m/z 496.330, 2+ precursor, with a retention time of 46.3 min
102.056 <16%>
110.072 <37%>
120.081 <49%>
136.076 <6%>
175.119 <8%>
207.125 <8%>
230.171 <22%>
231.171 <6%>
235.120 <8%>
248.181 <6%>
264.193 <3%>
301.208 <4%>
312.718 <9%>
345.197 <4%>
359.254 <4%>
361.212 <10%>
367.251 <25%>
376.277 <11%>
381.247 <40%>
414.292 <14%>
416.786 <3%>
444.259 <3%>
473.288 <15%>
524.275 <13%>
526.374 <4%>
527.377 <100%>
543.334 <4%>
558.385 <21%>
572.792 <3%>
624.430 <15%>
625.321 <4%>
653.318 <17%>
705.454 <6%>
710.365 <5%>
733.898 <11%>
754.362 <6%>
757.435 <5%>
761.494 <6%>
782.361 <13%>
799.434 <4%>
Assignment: (+229.16)-ALLPHVL
How sure: likely, 75%
Other candidates: (+229.16)-AILPHVI (unlikely, 10%)
Precursor neutral mass: 990.645 Da
Peak annotations under the best match: 231.171 -> y2+; 301.208 -> b1+; 414.292 -> b2+; 527.377 -> b3+; 624.430 -> b4+; 761.494 -> b5+; 381.247 -> b5++; 207.125 -> int(PH-CO); 235.120 -> int(PH); 110.072 -> imm H; 230.171 -> intact tag

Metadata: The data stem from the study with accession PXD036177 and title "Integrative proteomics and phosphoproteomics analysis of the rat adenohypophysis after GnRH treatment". organism=Rattus norvegicus. The sample: material: adenohypophysis; multiplexed conditions: negative control and GnRH (gonadorelin) treated. Cleavage enzyme: trypsin. Instrument and fragmentation method: Q Exactive HF, HCD.